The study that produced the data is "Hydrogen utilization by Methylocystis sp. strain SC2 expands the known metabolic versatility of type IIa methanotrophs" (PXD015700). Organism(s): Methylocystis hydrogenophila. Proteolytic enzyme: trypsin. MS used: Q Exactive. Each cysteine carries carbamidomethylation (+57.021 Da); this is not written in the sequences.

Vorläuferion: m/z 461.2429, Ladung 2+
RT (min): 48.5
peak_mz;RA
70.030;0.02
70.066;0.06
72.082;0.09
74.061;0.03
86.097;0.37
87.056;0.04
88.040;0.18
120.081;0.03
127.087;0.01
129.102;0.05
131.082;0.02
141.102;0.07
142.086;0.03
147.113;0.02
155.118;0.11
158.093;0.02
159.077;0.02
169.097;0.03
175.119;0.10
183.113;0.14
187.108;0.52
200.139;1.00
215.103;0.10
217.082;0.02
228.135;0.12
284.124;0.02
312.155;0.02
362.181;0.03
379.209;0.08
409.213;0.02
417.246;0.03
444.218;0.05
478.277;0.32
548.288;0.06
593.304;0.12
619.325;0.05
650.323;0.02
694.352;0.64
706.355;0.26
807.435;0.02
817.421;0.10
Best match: NITDVGFR [99%]
Chemical formula: C40H64N12O13 | Monoisotopic mass: 920.4716 Da | Precursor mass error: -0.4 ppm | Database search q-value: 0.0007 | Protein: Protein HflK (hflK, A0ABX6EL33) | Observed mass: 920.471 Da | Residues whose order the peaks leave open: G6-F7
Peak identities: 200.139: a2+ | 694.352: y6+ | 187.108: internal DV-CO | 86.097: immonium L/I | 478.277: y4+ | 88.040: immonium D | 228.135: b2+ | 593.304: y5+ | 215.103: internal DV | 175.119: y1+ | 72.082: immonium V | 379.209: y3+ | 87.056: a1+ | 120.081: immonium F | 74.061: immonium T | 362.181: y3-NH3+ | 217.082: internal TD | 158.093: y1-NH3+ | 807.435: y7+ | 312.155: b3-NH3+